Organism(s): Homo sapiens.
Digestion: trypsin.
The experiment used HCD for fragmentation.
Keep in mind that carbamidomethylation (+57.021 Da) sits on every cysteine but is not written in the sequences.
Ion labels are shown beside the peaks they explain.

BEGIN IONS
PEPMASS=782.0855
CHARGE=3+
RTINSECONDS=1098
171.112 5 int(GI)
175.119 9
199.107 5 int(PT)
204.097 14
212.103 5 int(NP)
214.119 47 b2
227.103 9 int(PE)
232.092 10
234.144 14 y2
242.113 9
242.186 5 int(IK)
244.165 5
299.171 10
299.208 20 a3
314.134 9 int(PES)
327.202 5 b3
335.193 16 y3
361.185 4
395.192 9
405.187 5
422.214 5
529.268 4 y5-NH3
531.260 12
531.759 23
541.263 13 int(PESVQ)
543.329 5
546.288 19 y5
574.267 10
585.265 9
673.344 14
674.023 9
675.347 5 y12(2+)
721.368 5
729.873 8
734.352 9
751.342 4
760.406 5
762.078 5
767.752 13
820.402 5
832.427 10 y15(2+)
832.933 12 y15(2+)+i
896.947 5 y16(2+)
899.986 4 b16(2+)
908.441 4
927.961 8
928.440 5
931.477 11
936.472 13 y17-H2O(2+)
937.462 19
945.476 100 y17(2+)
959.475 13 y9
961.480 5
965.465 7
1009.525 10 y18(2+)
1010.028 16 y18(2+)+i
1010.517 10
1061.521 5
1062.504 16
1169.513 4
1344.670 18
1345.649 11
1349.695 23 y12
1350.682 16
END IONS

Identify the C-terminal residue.
Lysine [K].

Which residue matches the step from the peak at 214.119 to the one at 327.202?
They sit 113.083 apart, and that matches leucine or isoleucine (L/I) (residue mass 113.084).

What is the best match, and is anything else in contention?
(carb)-LGIKPESVQPHRPTTNPNTSK
Match confidence: firm, 99%

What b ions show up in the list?
b2, b3 and b16.

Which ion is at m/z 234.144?
m/z 234.144 is labelled y2, which refers to the last 2 residues (SK), charge 1+.